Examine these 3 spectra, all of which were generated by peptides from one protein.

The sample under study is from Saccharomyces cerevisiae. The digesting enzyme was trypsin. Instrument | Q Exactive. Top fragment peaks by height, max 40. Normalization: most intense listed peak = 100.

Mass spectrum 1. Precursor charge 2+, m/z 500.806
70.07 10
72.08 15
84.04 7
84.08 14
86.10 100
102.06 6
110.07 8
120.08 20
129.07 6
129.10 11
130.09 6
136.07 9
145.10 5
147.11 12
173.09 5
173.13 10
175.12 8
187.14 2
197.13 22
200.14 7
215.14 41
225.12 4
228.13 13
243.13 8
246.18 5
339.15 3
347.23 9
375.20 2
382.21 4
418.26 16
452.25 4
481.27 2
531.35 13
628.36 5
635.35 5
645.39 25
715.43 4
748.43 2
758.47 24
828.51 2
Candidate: EILNIATVK (0.99)
What each peak is:
m/z 72.08: imm(V)
m/z 84.04: imm(E-H2O)
m/z 84.08: imm(K-NH3)
m/z 86.10: imm(L/I)
m/z 102.06: a(1)
m/z 129.10: y(1)-H2O
m/z 130.09: y(1)-NH3
m/z 145.10: AT-CO internal
m/z 147.11: y(1)
m/z 173.09: AT internal
m/z 200.14: LN-CO internal
m/z 215.14: a(2)
m/z 225.12: b(2)-H2O
m/z 228.13: LN internal
m/z 243.13: b(2)
m/z 246.18: y(2)
m/z 347.23: y(3)
m/z 418.26: y(4)
m/z 452.25: b(4)-H2O
m/z 531.35: y(5)
m/z 628.36: y(6)-NH3
m/z 645.39: y(6)
m/z 758.47: y(7)

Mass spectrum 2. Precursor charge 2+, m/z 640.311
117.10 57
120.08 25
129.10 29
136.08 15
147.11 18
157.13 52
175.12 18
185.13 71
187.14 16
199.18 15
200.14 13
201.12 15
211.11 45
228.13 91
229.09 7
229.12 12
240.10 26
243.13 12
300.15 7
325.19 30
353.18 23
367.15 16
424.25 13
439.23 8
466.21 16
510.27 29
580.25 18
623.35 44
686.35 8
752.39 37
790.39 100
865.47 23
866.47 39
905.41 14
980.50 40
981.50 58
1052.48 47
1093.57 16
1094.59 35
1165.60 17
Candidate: VQFDPLNVAC[Methylthio]K (0.99)
What each peak is:
m/z 120.08: imm(F)
m/z 129.10: y(1)-H2O
m/z 147.11: y(1)
m/z 200.14: a(2)
m/z 211.11: b(2)-NH3
m/z 228.13: b(2)
m/z 325.19: PLN internal
m/z 367.15: y(3)
m/z 424.25: PLNV internal
m/z 466.21: y(4)
m/z 580.25: y(5)
m/z 790.39: y(7)
m/z 905.41: y(8)
m/z 1052.48: y(9)
Probable co-eluting peptide: LALDLEIATYR/2 at m/z 639.36, with y(1) 175.12, b(2) 185.13, y(3) 439.23, y(4) 510.27, y(5) 623.35, y(6) 752.39, y(7) 865.47, y(8) 980.50

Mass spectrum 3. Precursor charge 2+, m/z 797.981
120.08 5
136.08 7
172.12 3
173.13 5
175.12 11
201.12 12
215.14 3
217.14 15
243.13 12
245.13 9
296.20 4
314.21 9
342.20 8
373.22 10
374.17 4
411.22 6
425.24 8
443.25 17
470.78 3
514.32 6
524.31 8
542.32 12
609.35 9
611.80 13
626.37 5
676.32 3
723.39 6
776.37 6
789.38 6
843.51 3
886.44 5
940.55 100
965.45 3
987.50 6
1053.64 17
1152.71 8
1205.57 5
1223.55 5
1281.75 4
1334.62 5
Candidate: SLLEVIPGSAQLVIR (0.99)
What each peak is:
m/z 173.13: a(2)
m/z 175.12: y(1)
m/z 201.12: b(2)
m/z 215.14: LE-CO internal
m/z 243.13: LE internal
m/z 296.20: b(3)-H2O
m/z 314.21: b(3)
m/z 342.20: LEV internal
m/z 425.24: b(4)-H2O
m/z 443.25: b(4)
m/z 470.78: y(9)^2+
m/z 514.32: a(5)
m/z 524.31: b(5)-H2O
m/z 542.32: b(5)
m/z 843.51: y(8)
m/z 940.55: y(9)
m/z 1053.64: y(10)
m/z 1152.71: y(11)
m/z 1281.75: y(12)

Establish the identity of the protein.
Phosphate system positive regulatory protein PHO81 (PHO81, P17442).

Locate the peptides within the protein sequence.
EILNIATVK (289-297), VQFDPLNVACK (506-516), SLLEVIPGSAQLVIR (975-989).

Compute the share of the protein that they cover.
35/1178 residues (3%).